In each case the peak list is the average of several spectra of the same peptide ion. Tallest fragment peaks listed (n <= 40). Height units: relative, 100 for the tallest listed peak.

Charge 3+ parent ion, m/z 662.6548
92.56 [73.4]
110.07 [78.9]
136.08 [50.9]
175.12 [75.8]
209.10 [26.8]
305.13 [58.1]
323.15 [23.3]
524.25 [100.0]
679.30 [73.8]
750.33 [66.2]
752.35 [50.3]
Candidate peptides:
* HANPCGVAIGNSILDAYDR [very likely]
Modified residues: none | Formula: C84H132N26O28S | Intensity explained: 89% | From protein: Bifunctional purine biosynthesis protein PurH (purH, P15639) | Position in protein: 288-306 | Order taken from the database: H1-A2, P4-V7, I9-I13, L14-D15, A16-D18
Fragment assignments:
175.12 → y1
524.25 → y4
752.35 → y6
209.10 → b2
323.15 → b3
679.30 → b7
750.33 → b8
305.13 → b3-H2O
110.07 → Imm-H
136.08 → Imm-Y

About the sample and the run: Material from Escherichia coli was analysed. The peptide ions were fragmented by HCD.